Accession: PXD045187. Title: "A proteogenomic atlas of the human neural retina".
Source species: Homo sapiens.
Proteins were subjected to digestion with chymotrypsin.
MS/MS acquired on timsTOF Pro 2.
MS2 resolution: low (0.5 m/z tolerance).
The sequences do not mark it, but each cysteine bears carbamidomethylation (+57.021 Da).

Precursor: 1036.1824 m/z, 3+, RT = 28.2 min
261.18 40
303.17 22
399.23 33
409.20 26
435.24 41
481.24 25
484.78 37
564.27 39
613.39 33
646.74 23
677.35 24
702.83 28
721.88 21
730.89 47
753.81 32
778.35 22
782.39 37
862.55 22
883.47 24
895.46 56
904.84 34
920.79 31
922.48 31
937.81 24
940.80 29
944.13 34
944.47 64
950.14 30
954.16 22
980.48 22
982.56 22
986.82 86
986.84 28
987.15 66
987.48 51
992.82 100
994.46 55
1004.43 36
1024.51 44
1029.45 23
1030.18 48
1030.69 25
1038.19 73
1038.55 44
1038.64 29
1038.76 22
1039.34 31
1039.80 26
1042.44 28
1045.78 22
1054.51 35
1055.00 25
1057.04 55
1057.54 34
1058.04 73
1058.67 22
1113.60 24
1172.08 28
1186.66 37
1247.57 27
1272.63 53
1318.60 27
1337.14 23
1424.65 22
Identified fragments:
261.18 y2
435.24 y4
564.27 y5
677.35 y6
994.46 y9
1318.60 y12
1247.57 y23^2+
613.39 b6
730.89 b14^2+
1057.04 b20^2+
1172.08 b22^2+
1272.63 b24^2+
1337.14 b25^2+
920.79 b26^3+
992.82 b28^3+
982.56 b10-H2O
721.88 b14-H2O^2+
940.80 y17^2+ or y26^3+
1030.18 precursor-H2O^3+
Peptide call: TQGKVVGQTTPESFEKAPQVTESIESSEL
Probability correct: 0.90
Also possible: none close
Modifications: none
Formula: C133H216N34O51
Calculated mass: 3105.5354 Da
Precursor mass error: -3.2 ppm
Intensity explained: 32%
Bond coverage: 11 of 28
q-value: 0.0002
Order not fixed by the main ion series: T1-V6, G7-F14, E15-A17, P18-V20, T21-E22